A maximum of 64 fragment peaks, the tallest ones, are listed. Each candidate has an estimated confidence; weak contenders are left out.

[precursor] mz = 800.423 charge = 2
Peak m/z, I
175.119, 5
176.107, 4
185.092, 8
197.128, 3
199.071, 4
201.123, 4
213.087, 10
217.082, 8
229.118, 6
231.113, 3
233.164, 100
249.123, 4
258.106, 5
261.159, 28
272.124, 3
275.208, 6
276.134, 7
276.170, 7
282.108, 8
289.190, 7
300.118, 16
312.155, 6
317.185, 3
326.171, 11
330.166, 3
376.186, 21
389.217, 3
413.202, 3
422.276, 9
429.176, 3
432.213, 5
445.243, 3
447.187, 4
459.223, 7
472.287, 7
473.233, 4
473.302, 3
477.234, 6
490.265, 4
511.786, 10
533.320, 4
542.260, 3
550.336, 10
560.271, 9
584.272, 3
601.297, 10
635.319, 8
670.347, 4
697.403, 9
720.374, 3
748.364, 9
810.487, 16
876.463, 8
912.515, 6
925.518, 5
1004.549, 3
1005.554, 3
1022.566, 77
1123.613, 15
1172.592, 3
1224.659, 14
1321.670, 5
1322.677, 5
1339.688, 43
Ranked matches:
- FIDTTPDLFQFKK (confidence 0.99)
Modified residues: none
Calculated monoisotopic mass: 1598.8344 Da
Backbone bonds with an ion: 10 of 12
Protein match: Pyruvate carboxylase (pyc, Q5LU87)
Neutral mass: 1598.831 Da
Stretches of unproven order: F1-I2
Fragment annotation: int. PD-CO = 185.09 | int. DT-H2O = 199.07 | int. ID-CO = 201.12 | int. PD = 213.09 | int. DT = 217.08 | int. ID = 229.12 | a2 = 233.16 | b2 = 261.16 | y2 = 275.21 | int. FQ = 276.13 | int. FK = 276.17 | int. IDT-H2O = 312.16 | int. PDL = 326.17 | int. IDT = 330.17 | b3 = 376.19 | int. LFQ = 389.22 | y3 = 422.28 | b4-H2O = 459.22 | b4 = 477.23 | y8^2 = 511.79 | y4 = 550.34 | b5-H2O = 560.27 | int. PDLFQ = 601.30 | y11^2 = 670.35 | y5 = 697.40 | int. PDLFQF = 748.36 | y6 = 810.49 | y7 = 925.52 | y8-H2O = 1004.55 | y8-H2O iso1 = 1005.55 | y8 = 1022.57 | y9 = 1123.61 | y10 = 1224.66 | y11-H2O = 1321.67 | y11-H2O iso1 = 1322.68 | y11 = 1339.69

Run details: Species listed for the study: Alteromonas macleodii and Ruegeria pomeroyi DSS-3. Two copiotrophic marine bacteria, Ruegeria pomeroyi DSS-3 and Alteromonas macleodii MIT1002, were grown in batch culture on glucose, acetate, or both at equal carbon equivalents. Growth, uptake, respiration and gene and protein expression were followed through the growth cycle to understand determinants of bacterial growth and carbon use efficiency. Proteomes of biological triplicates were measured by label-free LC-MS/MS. The sample: strain: DSS-3; material: cells; medium: acetate. Proteolysis: trypsin. Instrument of acquisition: Orbitrap Fusion.